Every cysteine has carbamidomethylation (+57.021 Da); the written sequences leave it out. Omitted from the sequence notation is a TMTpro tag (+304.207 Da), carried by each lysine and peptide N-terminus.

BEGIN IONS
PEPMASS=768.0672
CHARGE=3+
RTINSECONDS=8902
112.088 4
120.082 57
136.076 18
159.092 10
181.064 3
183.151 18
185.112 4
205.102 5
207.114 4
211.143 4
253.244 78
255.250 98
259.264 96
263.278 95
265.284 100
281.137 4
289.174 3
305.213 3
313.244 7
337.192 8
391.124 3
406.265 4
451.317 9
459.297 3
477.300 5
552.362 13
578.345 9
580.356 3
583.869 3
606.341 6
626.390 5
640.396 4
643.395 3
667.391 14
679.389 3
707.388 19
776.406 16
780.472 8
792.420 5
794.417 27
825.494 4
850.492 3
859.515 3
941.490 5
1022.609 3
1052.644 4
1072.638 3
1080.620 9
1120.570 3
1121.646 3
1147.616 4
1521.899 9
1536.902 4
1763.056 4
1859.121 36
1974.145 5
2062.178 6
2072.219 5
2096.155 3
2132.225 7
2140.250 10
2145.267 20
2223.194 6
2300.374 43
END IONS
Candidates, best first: {"TAEWYNIDFSLQNQLR": "90%"}
Precursor mass error: +3.6 ppm
Bond coverage: 5 of 15
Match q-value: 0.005
Precursor neutral mass: 2301.180 Da
Stretches of unproven order: Y5-I7, D8-R16
Assigned peaks:
- imm. R-NH3, 112.088
- imm. F, 120.082
- imm. Y, 136.076
- imm. W, 159.092
- tag ion, 305.213
- b1, 406.265
- b2-H2O, 459.297
- b2, 477.300
- a3, 578.345
- b3, 606.341
- b4, 792.420
- y9, 1120.570

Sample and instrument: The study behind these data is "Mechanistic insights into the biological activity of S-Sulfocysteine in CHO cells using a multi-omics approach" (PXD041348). The sample analysed here came from Cricetulus griseus. Recorded for this sample: run type: fraction series; strain: CHO-K1 GS; material: cells; extract: tryptic peptides, high pH reversed-phase fraction; fraction: fraction 3. Enzymatic digestion was performed using trypsin. Measurements were performed with timsTOF Pro as the instrument.